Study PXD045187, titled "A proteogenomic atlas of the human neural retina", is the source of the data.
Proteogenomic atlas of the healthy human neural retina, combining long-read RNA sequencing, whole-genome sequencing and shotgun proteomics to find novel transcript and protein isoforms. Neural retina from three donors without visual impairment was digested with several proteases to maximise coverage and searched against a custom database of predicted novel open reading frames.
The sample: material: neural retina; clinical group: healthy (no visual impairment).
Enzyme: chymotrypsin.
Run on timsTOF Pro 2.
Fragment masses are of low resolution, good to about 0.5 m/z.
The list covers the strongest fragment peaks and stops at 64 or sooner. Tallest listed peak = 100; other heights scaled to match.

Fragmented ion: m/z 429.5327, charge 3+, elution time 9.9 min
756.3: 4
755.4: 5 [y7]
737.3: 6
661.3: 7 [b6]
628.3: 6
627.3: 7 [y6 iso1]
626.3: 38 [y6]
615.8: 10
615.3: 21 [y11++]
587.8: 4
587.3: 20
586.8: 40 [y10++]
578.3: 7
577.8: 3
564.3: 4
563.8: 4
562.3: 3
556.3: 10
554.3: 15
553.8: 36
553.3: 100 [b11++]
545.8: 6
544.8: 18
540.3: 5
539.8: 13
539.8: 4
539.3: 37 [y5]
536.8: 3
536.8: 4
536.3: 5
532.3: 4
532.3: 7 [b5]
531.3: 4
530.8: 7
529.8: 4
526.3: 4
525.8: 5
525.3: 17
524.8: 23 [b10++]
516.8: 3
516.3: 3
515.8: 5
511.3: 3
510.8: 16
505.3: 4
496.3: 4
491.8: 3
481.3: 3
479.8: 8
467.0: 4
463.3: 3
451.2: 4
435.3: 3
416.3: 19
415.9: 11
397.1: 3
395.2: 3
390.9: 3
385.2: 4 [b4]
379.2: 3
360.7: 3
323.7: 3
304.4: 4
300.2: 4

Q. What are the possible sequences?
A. {"GGNRFESRSGGY": "99%"}

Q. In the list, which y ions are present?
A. y5, y6, y7, y10 and y11.

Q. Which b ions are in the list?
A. b4, b5, b6, b10 and b11.

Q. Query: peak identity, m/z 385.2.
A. m/z: 385.2 | Ion: b4 | Description: the first 4 residues (GGNR), charge 1+

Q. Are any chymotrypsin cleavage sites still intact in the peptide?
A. Missed after F5; count 1.